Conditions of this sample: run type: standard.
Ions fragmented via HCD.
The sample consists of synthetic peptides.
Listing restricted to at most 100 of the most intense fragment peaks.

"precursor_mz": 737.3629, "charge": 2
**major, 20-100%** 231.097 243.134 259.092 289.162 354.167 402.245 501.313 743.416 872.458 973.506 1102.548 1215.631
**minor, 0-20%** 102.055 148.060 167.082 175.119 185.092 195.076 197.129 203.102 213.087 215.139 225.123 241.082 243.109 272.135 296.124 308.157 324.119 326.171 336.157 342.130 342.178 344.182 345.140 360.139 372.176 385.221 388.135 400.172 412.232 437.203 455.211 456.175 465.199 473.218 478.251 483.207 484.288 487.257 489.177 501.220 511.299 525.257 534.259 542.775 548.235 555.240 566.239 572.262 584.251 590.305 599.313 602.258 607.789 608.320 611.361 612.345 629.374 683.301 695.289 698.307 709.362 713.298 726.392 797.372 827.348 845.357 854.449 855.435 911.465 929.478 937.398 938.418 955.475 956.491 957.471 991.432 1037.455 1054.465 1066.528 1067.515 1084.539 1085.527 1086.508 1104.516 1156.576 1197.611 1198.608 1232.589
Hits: {"EELETENQVLNR": "99%"}
Modifications: none
Monoisotopic mass: 1472.7107 Da
Precursor mass error: +0.4 ppm
Matched intensity: 84%
Observed mass: 1472.711 Da
Residues the ladder does not order: none
Annotated peaks: 973.51 y8, 259.09 b2, 1102.55 y9, 743.42 y6, 872.46 y7, 402.25 y3, 231.10 a2, 289.16 y2, 1215.63 y10, 501.31 y4, 243.13 int. EL, 354.17 b3-H2O, 241.08 b2-H2O, 629.37 y5, 1084.54 y9-H2O, 175.12 y1, 372.18 b3, 215.14 int. EL-CO, 1085.53 y9-NH3, 726.39 y6-NH3, 584.25 b5-H2O, 102.06 a1, 344.18 a3, 855.44 y7-NH3, 501.22 b4, 483.21 b4-H2O, 854.45 y7-H2O, 599.31 y10-H2O 2+, 272.14 y2-NH3, 612.35 y5-NH3, 243.11 int. NQ, 342.13 int. ETE-H2O, 1198.61 y10-NH3, 385.22 y3-NH3, 713.30 b6-H2O, 487.26 y8 2+, 360.14 int. ETE, 342.18 int. NQV, 478.25 y8-H2O 2+, 225.12 int. EL-H2O, 1197.61 y10-H2O, 827.35 b7-H2O, 484.29 y4-NH3, 345.14 int. TEN, 542.78 y9-H2O 2+, 1054.47 b9-H2O, 608.32 y10 2+, 845.36 b7